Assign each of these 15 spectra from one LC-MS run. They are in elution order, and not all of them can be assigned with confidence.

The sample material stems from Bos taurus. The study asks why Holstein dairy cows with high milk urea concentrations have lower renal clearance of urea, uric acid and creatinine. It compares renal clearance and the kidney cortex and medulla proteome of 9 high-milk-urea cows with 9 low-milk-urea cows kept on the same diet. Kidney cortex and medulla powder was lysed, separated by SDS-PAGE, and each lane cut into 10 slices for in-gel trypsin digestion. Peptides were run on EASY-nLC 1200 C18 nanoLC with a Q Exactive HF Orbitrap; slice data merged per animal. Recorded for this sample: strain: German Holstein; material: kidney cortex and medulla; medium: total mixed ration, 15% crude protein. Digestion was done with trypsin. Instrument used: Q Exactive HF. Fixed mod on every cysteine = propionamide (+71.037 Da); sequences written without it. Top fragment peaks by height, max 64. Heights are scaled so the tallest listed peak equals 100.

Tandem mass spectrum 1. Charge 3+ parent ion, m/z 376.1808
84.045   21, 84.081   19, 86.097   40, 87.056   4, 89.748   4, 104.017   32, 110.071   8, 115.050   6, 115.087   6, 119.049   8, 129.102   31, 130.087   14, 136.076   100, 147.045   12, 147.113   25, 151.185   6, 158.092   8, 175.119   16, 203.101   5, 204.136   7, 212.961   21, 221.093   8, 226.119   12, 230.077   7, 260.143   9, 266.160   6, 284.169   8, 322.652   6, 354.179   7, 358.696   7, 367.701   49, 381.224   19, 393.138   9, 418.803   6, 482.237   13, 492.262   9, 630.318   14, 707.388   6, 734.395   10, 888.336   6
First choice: YGGDPQQPHK (very strong, 99%)
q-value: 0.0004 | Protein match: Large ribosomal subunit protein uL30m (MRPL30, Q58DV5)
Interpreted peaks: 84.045 -> Q-17 immonium; 84.081 -> K-17 immonium; 87.056 -> int(GG-28); 110.071 -> H immonium; 115.050 -> int(GG); 129.102 -> y1-18; 130.087 -> y1-17; 136.076 -> Y immonium; 147.113 -> y1; 221.093 -> b2; 226.119 -> int(PQ); 230.077 -> int(GGD); 266.160 -> y2-18; 284.169 -> y2; 354.179 -> int(PQQ); 367.701 -> y6^2; 381.224 -> y3; 393.138 -> b4; 482.237 -> y9^2; 492.262 -> y4-17; 734.395 -> y6

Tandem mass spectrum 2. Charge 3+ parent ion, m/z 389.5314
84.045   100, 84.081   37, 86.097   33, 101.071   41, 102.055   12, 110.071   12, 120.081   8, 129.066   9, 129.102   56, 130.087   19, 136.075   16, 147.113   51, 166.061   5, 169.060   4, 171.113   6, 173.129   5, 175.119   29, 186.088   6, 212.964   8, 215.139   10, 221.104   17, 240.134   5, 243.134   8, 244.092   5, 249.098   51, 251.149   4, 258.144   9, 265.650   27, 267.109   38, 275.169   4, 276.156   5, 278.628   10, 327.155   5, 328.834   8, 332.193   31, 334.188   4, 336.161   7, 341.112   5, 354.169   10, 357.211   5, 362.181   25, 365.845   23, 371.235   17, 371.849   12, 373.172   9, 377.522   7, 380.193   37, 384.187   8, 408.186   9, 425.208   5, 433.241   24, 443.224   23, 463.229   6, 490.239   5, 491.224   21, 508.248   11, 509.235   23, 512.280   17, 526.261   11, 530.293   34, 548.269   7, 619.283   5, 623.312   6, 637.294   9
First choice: EHLEQPTGQK (very strong, 99%)
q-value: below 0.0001 | Protein match: Hypoxia up-regulated protein 1 (HYOU1, A0A3Q1MJM1)
Interpreted peaks: 84.045 -> E-18 immonium; 84.081 -> K-17 immonium; 86.097 -> L/I immonium; 101.071 -> Q immonium; 102.055 -> a1; 110.071 -> H immonium; 129.102 -> y1-18; 130.087 -> y1-17; 147.113 -> y1; 186.088 -> int(GQ); 215.139 -> int(LE-28); 243.134 -> int(LE); 249.098 -> b2-18; 251.149 -> int(HL); 258.144 -> y2-17; 265.650 -> y5^2; 267.109 -> b2; 275.169 -> y2; 332.193 -> y3; 362.181 -> b3-18; 380.193 -> b3; 384.187 -> int(QPTG); 433.241 -> y4; 491.224 -> b4-18; 508.248 -> int(HLEQ); 509.235 -> b4; 512.280 -> y5-18; 530.293 -> y5; 619.283 -> b5-18; 637.294 -> b5

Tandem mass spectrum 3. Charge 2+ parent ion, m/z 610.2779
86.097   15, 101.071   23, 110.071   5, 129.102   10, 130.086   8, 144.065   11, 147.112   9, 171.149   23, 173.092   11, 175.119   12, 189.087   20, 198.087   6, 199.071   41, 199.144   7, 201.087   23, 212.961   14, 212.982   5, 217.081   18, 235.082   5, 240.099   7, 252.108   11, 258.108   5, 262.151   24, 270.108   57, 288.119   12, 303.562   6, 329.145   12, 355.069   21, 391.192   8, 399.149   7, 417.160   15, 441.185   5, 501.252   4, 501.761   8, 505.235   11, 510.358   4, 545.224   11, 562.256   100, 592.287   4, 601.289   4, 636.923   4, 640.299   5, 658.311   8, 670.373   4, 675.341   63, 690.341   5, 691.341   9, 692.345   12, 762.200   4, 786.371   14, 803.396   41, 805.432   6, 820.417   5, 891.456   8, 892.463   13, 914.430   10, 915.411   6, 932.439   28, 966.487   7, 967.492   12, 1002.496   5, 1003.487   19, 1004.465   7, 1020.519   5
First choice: DTAEQLGNESR (strong, 90%)
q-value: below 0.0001
Interpreted peaks: 86.097 -> L/I immonium; 101.071 -> Q immonium; 173.092 -> int(TA); 175.119 -> y1; 189.087 -> a2; 199.071 -> b2-18; 201.087 -> int(AE); 217.081 -> b2; 240.099 -> int(EQ-18); 258.108 -> int(EQ); 262.151 -> y2; 270.108 -> b3-18; 288.119 -> b3; 329.145 -> int(AEQ); 391.192 -> y3; 399.149 -> b4-18; 417.160 -> b4; 505.235 -> y4; 545.224 -> b5; 562.256 -> y5; 640.299 -> b6-18; 658.311 -> b6; 675.341 -> y6; 786.371 -> y7-17; 803.396 -> y7; 914.430 -> y8-18; 915.411 -> y8-17; 932.439 -> y8; 1003.487 -> y9

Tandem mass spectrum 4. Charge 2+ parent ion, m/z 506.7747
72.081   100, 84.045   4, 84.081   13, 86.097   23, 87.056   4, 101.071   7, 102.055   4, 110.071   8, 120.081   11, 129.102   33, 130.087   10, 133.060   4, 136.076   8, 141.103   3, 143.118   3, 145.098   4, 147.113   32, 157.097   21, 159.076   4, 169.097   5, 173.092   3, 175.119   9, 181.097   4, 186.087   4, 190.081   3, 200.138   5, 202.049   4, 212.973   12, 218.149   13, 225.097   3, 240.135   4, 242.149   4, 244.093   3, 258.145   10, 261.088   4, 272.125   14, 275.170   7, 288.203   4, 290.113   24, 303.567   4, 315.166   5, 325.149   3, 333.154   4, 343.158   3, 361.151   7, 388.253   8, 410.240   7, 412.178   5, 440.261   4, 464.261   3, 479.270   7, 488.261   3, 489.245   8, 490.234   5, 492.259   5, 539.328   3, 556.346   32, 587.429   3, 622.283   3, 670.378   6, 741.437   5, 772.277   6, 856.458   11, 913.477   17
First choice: VGDANPALQK (very strong, 99%)
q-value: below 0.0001 | Protein match: Carbonic anhydrase 2 (CA2, P00921)
Interpreted peaks: 72.081 -> V immonium; 84.045 -> Q-17 immonium; 84.081 -> K-17 immonium; 86.097 -> L/I immonium; 87.056 -> N immonium; 101.071 -> Q immonium; 129.102 -> a2; 130.087 -> y1-17; 141.103 -> int(PA-28); 147.113 -> y1; 157.097 -> b2; 169.097 -> int(PA); 186.087 -> int(AN); 242.149 -> int(LQ); 244.093 -> int(GDA); 258.145 -> y2-17; 272.125 -> b3; 275.170 -> y2; 315.166 -> a4; 325.149 -> b4-18; 343.158 -> b4; 388.253 -> y3; 410.240 -> int(PALQ); 539.328 -> y5-17; 556.346 -> y5; 670.378 -> y6; 741.437 -> y7; 856.458 -> y8; 913.477 -> y9

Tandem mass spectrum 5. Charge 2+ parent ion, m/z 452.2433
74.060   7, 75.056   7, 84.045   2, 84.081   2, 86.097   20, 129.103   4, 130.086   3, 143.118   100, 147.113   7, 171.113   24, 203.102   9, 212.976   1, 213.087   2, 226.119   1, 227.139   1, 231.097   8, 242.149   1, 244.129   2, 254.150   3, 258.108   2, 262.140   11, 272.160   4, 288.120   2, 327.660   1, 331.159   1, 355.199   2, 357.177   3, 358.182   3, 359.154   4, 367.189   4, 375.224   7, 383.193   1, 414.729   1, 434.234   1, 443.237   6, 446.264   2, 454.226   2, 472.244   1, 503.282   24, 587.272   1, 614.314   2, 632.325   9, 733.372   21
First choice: GITEGALDK (very strong, 99%)
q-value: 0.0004 | Protein match: N-acetyltaurine hydrolase (PTER, A6QLJ8)
Interpreted peaks: 74.060 -> T immonium; 84.045 -> E-18 immonium; 84.081 -> K-17 immonium; 86.097 -> L/I immonium; 129.103 -> y1-18; 130.086 -> y1-17; 143.118 -> a2; 147.113 -> y1; 171.113 -> b2; 203.102 -> int(TE-28); 213.087 -> int(TE-18); 231.097 -> int(TE); 242.149 -> int(GAL); 244.129 -> y2-18; 254.150 -> b3-18; 258.108 -> int(EGA); 262.140 -> y2; 272.160 -> b3; 288.120 -> int(TEG); 357.177 -> int(GALD); 358.182 -> y7-18^2; 359.154 -> int(TEGA); 367.189 -> y7^2; 375.224 -> y3; 383.193 -> b4-18; 414.729 -> y8-18^2; 443.237 -> precursor-18^2; 446.264 -> y4; 503.282 -> y5; 614.314 -> y6-18; 632.325 -> y6; 733.372 -> y7

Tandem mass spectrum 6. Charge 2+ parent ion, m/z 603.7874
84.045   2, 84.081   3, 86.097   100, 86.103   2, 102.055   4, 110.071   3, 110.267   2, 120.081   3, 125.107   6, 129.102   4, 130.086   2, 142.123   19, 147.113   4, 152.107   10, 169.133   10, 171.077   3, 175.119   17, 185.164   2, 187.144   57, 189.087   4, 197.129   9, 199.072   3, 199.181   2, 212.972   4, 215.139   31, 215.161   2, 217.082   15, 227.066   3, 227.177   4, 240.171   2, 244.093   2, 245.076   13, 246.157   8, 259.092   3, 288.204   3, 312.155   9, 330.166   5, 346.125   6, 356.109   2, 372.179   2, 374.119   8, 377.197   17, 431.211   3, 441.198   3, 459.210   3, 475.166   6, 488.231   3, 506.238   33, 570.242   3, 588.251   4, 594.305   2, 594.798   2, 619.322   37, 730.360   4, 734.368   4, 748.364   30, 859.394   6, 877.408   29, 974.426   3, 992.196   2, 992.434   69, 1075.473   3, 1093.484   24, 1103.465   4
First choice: LTDEEIEMAR (very strong, 99%)
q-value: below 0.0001 | Protein match: Mitochondrial-processing peptidase subunit alpha (PMPCA, Q0P5M8)
Interpreted peaks: 84.045 -> E-18 immonium; 86.097 -> L/I immonium; 102.055 -> E immonium; 175.119 -> y1; 187.144 -> a2; 189.087 -> int(TD-28); 197.129 -> b2-18; 199.072 -> int(TD-18); 215.139 -> b2; 217.082 -> int(TD); 227.066 -> int(DE-18); 245.076 -> int(DE); 246.157 -> y2; 259.092 -> int(EE); 312.155 -> b3-18; 330.166 -> b3; 346.125 -> int(TDE); 356.109 -> int(DEE-18); 372.179 -> int(EEI); 374.119 -> int(DEE); 377.197 -> y3; 431.211 -> a4; 441.198 -> b4-18; 459.210 -> b4; 475.166 -> int(TDEE); 488.231 -> y4-18; 506.238 -> y4; 570.242 -> b5-18; 588.251 -> b5; 619.322 -> y5; 730.360 -> y6-18; 748.364 -> y6; 859.394 -> y7-18; 877.408 -> y7; 974.426 -> y8-18; 992.434 -> y8; 1075.473 -> y9-18; 1093.484 -> y9

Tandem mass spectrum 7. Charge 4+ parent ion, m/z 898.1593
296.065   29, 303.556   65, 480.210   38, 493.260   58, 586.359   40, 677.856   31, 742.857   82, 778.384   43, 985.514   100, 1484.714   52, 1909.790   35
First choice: (ac)-AEPSAATQSPSVSSSSSGAESSAPGGGSGSPGACPALGTK (weak, 60%)
Interpreted peaks: 480.210 -> b5-18; 493.260 -> y10^2; 586.359 -> y6; 742.857 -> y17^2; 778.384 -> y18^2; 985.514 -> y10; 1484.714 -> y17

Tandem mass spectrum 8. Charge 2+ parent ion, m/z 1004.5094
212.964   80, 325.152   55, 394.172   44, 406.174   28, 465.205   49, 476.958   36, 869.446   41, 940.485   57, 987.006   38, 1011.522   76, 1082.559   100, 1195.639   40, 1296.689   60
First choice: (pyro)-QAAASATQTIAAAQHATSTPK (strong, 90%)
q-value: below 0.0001 | Protein match: Talin 1 (TLN1, A0AAA9RW41)
Interpreted peaks: 325.152 -> b4; 394.172 -> b5-18; 465.205 -> b6-18; 869.446 -> y8; 940.485 -> y9; 1011.522 -> y10; 1082.559 -> y11; 1195.639 -> y12; 1296.689 -> y13

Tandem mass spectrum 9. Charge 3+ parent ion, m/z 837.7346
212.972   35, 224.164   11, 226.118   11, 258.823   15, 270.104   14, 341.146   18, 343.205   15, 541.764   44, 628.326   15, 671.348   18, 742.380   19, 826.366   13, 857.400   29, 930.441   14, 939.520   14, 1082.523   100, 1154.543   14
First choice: GTLQEVAVSSGEAEAPGADAGAAEAPR (weak, 60%)
Interpreted peaks: 226.118 -> int(APG); 341.146 -> int(PGAD); 343.205 -> y3; 541.764 -> y12^2; 628.326 -> b6; 671.348 -> y7; 742.380 -> y8; 857.400 -> y9; 1082.523 -> y12

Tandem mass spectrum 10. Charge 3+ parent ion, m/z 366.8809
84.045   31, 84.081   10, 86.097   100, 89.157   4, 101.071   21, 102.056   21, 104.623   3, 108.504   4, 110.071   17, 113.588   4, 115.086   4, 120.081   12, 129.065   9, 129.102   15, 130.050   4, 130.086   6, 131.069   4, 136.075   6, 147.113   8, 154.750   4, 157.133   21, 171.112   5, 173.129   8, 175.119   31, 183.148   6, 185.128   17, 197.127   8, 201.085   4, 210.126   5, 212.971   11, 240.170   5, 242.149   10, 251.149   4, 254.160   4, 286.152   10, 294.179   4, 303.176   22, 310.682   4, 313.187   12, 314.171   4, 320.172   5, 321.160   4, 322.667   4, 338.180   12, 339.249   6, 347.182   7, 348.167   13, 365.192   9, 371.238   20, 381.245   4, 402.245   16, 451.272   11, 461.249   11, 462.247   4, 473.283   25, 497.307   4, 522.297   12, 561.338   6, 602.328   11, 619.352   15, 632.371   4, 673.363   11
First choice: GALALAEAVQR (very strong, 99%)
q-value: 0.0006 | Protein match: C-1-tetrahydrofolate synthase, cytoplasmic (MTHFD1, A4FUD0)
Interpreted peaks: 84.045 -> E-18 immonium; 86.097 -> L/I immonium; 101.071 -> a2; 102.056 -> E immonium; 129.065 -> b2; 157.133 -> int(AL-28); 171.112 -> int(AV); 175.119 -> y1; 185.128 -> int(AL); 201.085 -> int(AE); 242.149 -> b3; 286.152 -> y2-17; 303.176 -> y2; 313.187 -> b4; 314.171 -> int(LAE); 402.245 -> y3; 473.283 -> y4; 497.307 -> b6; 602.328 -> y5; 673.363 -> y6

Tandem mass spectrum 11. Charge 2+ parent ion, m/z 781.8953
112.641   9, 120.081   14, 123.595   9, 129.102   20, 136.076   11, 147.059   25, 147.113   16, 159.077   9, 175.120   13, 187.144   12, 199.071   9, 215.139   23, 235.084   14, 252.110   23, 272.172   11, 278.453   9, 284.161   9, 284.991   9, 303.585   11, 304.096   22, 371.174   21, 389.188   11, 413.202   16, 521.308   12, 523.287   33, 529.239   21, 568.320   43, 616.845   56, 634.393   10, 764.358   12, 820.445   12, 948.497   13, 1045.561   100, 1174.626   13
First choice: ITCEPQGEINFLK (very strong, 99%)
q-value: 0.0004 | Protein match: Integrin alpha-6 (ITGA6, E1BFQ6)
Interpreted peaks: 120.081 -> F immonium; 129.102 -> y1-18; 147.113 -> y1; 187.144 -> a2; 215.139 -> b2; 304.096 -> int(CE); 371.174 -> b3-18; 389.188 -> b3; 521.308 -> y4; 523.287 -> y9^2; 634.393 -> y5; 820.445 -> y7; 948.497 -> y8; 1045.561 -> y9; 1174.626 -> y10

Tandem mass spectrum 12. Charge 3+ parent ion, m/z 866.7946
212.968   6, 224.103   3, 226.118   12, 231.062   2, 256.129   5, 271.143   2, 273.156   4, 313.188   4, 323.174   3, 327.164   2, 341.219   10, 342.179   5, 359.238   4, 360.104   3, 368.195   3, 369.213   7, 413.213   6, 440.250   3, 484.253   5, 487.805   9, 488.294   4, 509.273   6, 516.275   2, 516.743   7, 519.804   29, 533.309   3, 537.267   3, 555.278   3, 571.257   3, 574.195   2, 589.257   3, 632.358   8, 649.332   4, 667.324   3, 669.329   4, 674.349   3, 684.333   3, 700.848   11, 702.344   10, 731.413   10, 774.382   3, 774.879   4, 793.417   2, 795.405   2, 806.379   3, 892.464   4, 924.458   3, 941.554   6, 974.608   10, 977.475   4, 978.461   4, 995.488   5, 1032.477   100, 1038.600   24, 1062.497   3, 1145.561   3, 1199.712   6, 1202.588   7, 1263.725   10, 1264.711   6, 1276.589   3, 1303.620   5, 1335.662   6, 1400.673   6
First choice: GAAAAAAGQPGTAPSGVPGAPPLPGM(ox)AIVK (strong, 90%)
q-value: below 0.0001 | Protein match: Transcription intermediary factor 1-beta (TRIM28, E1BJG5)
Interpreted peaks: 226.118 -> int(PGA); 256.129 -> int(PGT); 271.143 -> b4; 323.174 -> int(PGAP); 327.164 -> int(PGTA); 342.179 -> b5; 413.213 -> b6; 484.253 -> b7; 487.805 -> y10-64^2; 519.804 -> y10^2; 533.309 -> int(PGAPPL); 632.358 -> y13^2; 669.329 -> b9; 731.413 -> y7; 806.379 -> b11-17; 924.458 -> b12; 941.554 -> y9; 974.608 -> y10-64; 977.475 -> b13-18; 978.461 -> b13-17; 995.488 -> b13; 1038.600 -> y10; 1199.712 -> y13-64; 1263.725 -> y13; 1335.662 -> b17
Likely also present: ADFPTGIPECGTDALR (2+), giving 359.238 -> y3; 702.344 -> b7; 1032.477 -> y9; 1145.561 -> y10; 1202.588 -> y11

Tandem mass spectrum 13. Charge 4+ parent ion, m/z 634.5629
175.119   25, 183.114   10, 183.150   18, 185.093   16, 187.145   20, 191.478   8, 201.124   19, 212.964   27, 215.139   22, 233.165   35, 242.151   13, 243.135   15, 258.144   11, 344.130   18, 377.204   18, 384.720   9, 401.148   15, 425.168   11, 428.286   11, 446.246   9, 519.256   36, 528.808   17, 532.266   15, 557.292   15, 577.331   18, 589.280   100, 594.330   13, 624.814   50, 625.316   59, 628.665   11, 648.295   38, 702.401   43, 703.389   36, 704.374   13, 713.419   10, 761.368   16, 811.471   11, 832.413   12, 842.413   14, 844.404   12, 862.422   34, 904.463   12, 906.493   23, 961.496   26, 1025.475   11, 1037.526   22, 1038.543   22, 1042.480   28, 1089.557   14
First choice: ALDREEQAEYQLQVTLETENR (strong, 90%)
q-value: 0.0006 | Protein match: Cadherin-16 (CDH16, Q5E9G7)
Interpreted peaks: 175.119 -> y1; 519.256 -> y4; 648.295 -> y5; 761.368 -> y6; 862.422 -> y7; 961.496 -> y8; 1042.480 -> b9; 1089.557 -> y9

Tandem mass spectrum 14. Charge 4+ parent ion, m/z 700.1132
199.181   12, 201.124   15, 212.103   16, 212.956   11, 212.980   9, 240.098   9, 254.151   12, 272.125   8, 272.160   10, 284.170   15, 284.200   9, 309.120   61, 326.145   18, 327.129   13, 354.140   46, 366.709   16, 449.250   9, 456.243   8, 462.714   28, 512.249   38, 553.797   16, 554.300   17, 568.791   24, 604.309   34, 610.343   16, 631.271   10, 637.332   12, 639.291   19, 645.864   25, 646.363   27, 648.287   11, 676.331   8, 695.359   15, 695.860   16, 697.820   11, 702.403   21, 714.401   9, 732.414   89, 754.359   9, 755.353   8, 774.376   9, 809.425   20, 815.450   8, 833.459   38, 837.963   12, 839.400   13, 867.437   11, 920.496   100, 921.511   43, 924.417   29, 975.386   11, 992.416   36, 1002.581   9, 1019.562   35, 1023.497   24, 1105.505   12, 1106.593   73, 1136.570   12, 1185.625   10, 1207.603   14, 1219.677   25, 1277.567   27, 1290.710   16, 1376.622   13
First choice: EGANPGFHEAIGDVLALSVSTPTHLHK (strong, 90%)
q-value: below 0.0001 | Protein match: Angiotensin-converting enzyme (ACE, P12820)
Interpreted peaks: 201.124 -> int(LS); 212.103 -> int(NP); 240.098 -> b3-18; 254.151 -> int(ALS-18); 272.125 -> int(GDV); 272.160 -> int(ALS); 284.170 -> y2; 354.140 -> b4-18; 366.709 -> y6^2; 449.250 -> int(PTHL); 553.797 -> y10^2; 554.300 -> y10^2 M+1; 610.343 -> y11^2; 639.291 -> b13-18^2; 645.864 -> y12^2; 646.363 -> y12^2 M+1; 648.287 -> b13^2; 695.860 -> precursor-17^4; 697.820 -> b14^2; 702.403 -> y13^2; 714.401 -> y6-18; 732.414 -> y6; 754.359 -> b15^2; 809.425 -> y23^3; 815.450 -> y7-18; 833.459 -> y7; 837.963 -> y16^2; 920.496 -> y8; 921.511 -> y18-17^2; 992.416 -> b10-18; 1019.562 -> y9; 1105.505 -> b11-18; 1106.593 -> y10; 1219.677 -> y11; 1277.567 -> b13-18; 1290.710 -> y12; 1376.622 -> b14-18

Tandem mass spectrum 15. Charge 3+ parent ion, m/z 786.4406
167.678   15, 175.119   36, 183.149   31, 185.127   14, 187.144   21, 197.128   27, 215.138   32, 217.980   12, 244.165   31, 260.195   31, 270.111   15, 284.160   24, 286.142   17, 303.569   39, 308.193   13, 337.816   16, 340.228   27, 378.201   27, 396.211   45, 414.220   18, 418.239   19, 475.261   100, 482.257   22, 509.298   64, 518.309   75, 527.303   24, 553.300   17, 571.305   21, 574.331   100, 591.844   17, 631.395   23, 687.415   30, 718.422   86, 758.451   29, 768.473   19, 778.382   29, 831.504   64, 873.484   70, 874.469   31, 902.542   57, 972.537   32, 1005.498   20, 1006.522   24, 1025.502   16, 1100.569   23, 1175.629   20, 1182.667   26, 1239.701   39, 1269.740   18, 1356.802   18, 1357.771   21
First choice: EASLGLLTGYLGPIVDAIVGSVGR (strong, 90%)
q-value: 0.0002 | Protein match: RAS protein activator like 1 (RASAL1, A0A3Q1N802)
Interpreted peaks: 175.119 -> y1; 270.111 -> b3-18; 418.239 -> y4; 475.261 -> y5; 553.300 -> b6-18; 571.305 -> b6; 574.331 -> y6; 591.844 -> y12^2; 687.415 -> y7; 758.451 -> y8; 873.484 -> y9; 972.537 -> y10; 1175.629 -> b12; 1182.667 -> y12; 1239.701 -> y13